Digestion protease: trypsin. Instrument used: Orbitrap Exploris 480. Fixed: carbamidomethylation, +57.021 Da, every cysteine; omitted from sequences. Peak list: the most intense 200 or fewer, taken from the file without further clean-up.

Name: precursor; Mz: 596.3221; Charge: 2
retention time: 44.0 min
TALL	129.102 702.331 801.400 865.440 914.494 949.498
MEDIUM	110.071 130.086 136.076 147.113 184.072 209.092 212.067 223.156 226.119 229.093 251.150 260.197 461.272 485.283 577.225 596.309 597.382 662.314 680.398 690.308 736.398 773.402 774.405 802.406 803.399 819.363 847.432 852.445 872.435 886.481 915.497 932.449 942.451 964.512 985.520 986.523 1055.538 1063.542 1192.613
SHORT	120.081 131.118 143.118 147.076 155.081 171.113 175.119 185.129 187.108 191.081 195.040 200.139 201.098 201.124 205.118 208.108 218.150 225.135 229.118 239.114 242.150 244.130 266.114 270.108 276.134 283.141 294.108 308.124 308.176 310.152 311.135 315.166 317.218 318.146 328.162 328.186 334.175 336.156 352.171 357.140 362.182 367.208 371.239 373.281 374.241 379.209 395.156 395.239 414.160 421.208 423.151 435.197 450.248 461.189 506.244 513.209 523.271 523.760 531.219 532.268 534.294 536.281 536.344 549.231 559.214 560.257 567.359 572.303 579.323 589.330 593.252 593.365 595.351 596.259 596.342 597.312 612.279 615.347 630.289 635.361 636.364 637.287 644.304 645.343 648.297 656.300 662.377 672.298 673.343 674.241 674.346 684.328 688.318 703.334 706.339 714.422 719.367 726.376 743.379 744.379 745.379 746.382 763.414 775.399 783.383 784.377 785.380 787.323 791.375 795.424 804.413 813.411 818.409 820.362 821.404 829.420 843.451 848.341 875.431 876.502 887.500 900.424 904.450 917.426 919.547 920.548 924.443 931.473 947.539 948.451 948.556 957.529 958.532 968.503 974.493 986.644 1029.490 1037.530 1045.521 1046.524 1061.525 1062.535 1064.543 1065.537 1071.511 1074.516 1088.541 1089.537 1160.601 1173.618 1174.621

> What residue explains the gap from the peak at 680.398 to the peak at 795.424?
The separation is 115.026, consistent with aspartate (D) at residue mass 115.027.

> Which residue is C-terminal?
Lysine (K).

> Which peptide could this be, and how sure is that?
KNPGDSGYLIK (confidence 99%)

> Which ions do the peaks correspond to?
y1-H2O	129.102
y1-NH3	130.086
Y immonium	136.076
y1	147.113
b2-H2O	225.135
b2-NH3	226.119
y2	260.197
internal PGD	270.108
internal SGY	308.124
internal GYL	334.175
internal PGDS	357.140
y3	373.281
b4-H2O	379.209
internal PGDSG	414.160
internal SGYL	421.208
internal DSGY	423.151
b10(2+)	523.271
y10-NH3(2+)	523.760
y4	536.344
internal PGDSGY	577.225
y5	593.365
b7	656.300
y6	680.398
y7	795.424
b8	819.363
b8+i	820.362
y8	852.445
a9	904.450
b9	932.449
y9	949.498
b10	1045.521
b10+i	1046.524
y10	1063.542
y10+i	1064.543

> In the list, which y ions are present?
y1, y2, y3, y4, y5, y6, y7, y8, y9 and y10.